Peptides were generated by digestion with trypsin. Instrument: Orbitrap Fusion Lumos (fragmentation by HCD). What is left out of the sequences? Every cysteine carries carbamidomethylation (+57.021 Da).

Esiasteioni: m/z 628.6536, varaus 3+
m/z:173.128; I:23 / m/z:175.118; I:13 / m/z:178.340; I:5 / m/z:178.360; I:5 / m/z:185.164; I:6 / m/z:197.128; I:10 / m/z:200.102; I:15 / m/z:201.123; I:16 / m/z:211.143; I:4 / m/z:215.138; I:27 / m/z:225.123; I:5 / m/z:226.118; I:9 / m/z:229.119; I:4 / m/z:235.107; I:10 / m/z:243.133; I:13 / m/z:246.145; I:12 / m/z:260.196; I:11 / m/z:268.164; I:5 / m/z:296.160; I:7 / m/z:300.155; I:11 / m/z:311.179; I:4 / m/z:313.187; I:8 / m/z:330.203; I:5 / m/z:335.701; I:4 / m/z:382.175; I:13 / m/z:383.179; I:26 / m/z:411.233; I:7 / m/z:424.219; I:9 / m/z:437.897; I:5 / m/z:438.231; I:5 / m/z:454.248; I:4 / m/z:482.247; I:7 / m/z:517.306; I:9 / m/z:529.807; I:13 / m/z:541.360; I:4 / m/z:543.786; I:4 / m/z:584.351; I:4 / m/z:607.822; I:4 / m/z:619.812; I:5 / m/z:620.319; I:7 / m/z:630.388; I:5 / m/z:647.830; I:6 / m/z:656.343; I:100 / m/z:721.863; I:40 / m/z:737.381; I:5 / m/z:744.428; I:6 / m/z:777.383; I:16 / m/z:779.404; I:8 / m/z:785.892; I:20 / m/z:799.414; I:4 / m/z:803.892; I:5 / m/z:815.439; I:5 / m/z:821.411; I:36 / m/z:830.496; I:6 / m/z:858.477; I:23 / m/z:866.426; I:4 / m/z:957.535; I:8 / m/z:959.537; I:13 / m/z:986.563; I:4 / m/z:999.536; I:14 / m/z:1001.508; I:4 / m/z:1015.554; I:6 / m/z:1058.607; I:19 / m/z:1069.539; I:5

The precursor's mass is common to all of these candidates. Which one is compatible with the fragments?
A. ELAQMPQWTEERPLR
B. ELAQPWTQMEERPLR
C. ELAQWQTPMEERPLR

Candidate A, ELAQMPQWTEERPLR.

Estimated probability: 99%
What each peak is:
- 175.12: y1 +R
- 541.36: y4 +RPL
- 335.70: y5^2 +E
- 543.79: y8^2 +WTE
- 607.82: y9^2 +Q
- 656.34: y10^2 +P
- 721.86: y11^2 +M
- 785.89: y12^2 +Q
- 821.41: y13^2 +A
- 243.13: b2 +EL
- 1069.54: y8-17
- 647.83: y10-17^2
- 777.38: y12-17^2
- 225.12: b2-18
- 296.16: b3-18
- 424.22: b4-18
- 215.14: a2
- 200.10: internal AQ
- 211.14: internal PL
- 226.12: internal PQ
- 313.19: internal LAQ